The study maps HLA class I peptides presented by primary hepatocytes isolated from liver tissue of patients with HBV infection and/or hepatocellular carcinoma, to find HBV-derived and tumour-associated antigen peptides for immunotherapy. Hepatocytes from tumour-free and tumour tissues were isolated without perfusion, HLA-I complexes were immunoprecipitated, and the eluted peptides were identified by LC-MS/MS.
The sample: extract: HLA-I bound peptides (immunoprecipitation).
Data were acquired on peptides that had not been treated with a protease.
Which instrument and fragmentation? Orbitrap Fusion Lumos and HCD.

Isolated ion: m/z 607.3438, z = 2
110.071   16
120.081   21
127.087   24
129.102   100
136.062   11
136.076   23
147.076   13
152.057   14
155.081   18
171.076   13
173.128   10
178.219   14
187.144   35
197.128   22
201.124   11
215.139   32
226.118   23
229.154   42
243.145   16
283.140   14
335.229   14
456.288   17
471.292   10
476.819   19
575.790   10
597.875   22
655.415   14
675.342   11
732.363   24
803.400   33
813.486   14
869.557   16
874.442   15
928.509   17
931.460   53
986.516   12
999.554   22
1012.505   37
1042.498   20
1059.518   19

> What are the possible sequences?
LTADGTAINKPL
Confidence: 0.99

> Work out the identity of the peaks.
187.14 a2
197.13 b2-18
215.14 b2
229.15 y2
471.29 y4
655.42 y6
813.49 y8
928.51 y9
999.55 y10

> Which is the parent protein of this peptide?
Cytochrome P450 1A2 (CYP1A2, P05177), residues 433 to 444.

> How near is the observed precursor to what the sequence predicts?
The m/z should be 607.3430 in theory, so the error is +1.4 ppm.

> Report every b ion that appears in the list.
b2.